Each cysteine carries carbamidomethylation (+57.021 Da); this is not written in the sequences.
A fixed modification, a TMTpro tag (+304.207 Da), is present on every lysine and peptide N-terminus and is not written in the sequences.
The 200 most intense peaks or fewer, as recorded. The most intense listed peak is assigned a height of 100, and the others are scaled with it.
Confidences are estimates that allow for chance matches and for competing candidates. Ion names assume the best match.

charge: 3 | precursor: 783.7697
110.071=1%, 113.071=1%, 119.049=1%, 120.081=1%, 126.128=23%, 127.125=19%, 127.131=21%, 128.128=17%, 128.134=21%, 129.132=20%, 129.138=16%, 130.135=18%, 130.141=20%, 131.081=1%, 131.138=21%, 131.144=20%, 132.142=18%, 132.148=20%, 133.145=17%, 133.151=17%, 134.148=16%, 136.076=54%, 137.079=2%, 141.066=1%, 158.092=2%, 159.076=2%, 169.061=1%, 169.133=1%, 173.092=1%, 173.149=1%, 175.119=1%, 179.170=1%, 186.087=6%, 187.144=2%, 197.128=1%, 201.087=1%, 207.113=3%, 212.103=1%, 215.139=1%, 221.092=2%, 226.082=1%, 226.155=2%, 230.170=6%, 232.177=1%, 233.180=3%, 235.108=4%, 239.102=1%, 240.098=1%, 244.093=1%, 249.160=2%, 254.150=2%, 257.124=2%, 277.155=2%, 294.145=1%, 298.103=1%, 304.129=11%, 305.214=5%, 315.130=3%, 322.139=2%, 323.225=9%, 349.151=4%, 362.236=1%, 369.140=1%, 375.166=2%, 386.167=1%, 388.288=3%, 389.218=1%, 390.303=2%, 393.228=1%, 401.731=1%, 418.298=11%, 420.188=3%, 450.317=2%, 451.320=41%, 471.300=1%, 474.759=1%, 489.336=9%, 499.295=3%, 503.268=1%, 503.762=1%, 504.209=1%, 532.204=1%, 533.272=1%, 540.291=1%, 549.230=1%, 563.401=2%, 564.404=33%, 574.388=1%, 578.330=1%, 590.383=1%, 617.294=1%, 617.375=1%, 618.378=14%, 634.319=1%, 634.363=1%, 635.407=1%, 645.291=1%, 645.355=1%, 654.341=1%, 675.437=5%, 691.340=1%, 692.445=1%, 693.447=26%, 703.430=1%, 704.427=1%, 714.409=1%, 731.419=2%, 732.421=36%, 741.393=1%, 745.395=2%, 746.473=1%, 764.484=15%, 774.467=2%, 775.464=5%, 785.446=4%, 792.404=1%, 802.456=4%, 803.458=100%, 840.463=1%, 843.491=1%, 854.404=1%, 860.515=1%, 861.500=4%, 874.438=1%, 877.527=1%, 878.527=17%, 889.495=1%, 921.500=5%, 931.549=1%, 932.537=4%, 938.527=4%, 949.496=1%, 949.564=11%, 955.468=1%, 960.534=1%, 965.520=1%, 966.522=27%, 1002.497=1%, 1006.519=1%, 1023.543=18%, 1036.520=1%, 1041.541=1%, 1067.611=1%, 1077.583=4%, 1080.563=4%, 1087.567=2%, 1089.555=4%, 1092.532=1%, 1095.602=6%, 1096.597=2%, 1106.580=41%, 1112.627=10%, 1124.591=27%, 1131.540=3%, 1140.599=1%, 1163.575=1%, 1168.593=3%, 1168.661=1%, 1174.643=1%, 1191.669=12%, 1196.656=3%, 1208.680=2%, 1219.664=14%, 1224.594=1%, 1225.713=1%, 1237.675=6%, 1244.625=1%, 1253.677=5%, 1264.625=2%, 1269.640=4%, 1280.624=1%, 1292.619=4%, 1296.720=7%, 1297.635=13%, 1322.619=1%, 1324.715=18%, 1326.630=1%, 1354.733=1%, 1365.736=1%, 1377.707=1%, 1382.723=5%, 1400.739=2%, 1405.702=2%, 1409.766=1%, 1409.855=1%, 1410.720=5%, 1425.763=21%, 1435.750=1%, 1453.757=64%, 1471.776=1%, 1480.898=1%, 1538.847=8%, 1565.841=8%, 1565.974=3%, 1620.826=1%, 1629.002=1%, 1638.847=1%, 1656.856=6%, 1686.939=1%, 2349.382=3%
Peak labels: 451.320 (y1) | 564.404 (y2) | 693.447 (y3) | 764.484 (y4) | 878.527 (y5) | 949.564 (y6) | 1112.627 (y7) | 1225.713 (y8) | 418.298 (b1) | 489.336 (b2) | 618.378 (b3) | 732.421 (b4) | 803.458 (b5) | 966.522 (b6) | 1023.543 (b7) | 1124.591 (b8) | 1237.675 (b9) | 1400.739 (b10) | 1471.776 (b11) | 1656.856 (b13) | 675.437 (y3-H2O) | 746.473 (y4-H2O) | 860.515 (y5-H2O) | 861.500 (y5-NH3) | 931.549 (y6-H2O) | 932.537 (y6-NH3) | 1095.602 (y7-NH3) | 1208.680 (y8-NH3) | 714.409 (b4-H2O) | 785.446 (b5-H2O) | 949.496 (b6-NH3) | 1006.519 (b7-NH3) | 1106.580 (b8-H2O) | 1219.664 (b9-H2O) | 1382.723 (b10-H2O) | 1453.757 (b11-H2O) | 1638.847 (b13-H2O) | 390.303 (a1) | 590.383 (a3) | 704.427 (a4) | 775.464 (a5) | 938.527 (a6) | 1096.597 (a8) | 131.081 (int(GT-CO)) | 141.066 (int(GT-H2O)) | 158.092 (int(NA-CO)) | 159.076 (int(GT)) | 173.092 (int(AE-CO)) | 186.087 (int(NA)) | 187.144 (int(TI-CO)) | 197.128 (int(TI-H2O)) | 201.087 (int(AE)) | 207.113 (int(AY-CO)) | 215.139 (int(TI)) | 221.092 (int(YG)) | 226.082 (int(EN-H2O)) | 235.108 (int(AY)) | 244.093 (int(EN)) | 249.160 (int(IY-CO)) | 257.124 (int(ANA)) | 277.155 (int(IY)) | 304.129 (int(YGT-H2O)) | 315.130 (int(AEN)) | 322.139 (int(YGT)) | 349.151 (int(NAY)) | 386.167 (int(AENA)) | 420.188 (int(YANA)) | 136.076 (imm(Y)) | 305.214 (whole tag) | 126.128 (tag reporter) | 127.125 (tag reporter) | 127.131 (tag reporter) | 128.128 (tag reporter) | 128.134 (tag reporter) | 129.132 (tag reporter) | 129.138 (tag reporter) | 130.135 (tag reporter) | 130.141 (tag reporter) | 131.138 (tag reporter) | 131.144 (tag reporter) | 132.142 (tag reporter) | 132.148 (tag reporter) | 133.145 (tag reporter) | 133.151 (tag reporter) | 134.148 (tag reporter) | 137.079 (imm(Y) M+1)
Plausible peptides:
1) IAENAYGTIYANAELK, confident
Precursor mass error: -0.0 ppm | Bonds covered: 15 of 15 | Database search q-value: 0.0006 | Protein match: Contactin-1 (Cntn1, Q63198) | Protein positions: 392-407 | Taxon: Rattus norvegicus | Observed mass: 2348.287 Da

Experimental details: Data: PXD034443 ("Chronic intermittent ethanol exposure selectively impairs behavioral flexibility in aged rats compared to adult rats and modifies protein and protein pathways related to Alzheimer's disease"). Organism: Rattus norvegicus. The sample: material: hippocampus; time: young adult (8 weeks old at start); tmt mix: ethanol gavage and water gavage rats; fraction: 3. Proteins were digested with trypsin. Measured on Q Exactive HF.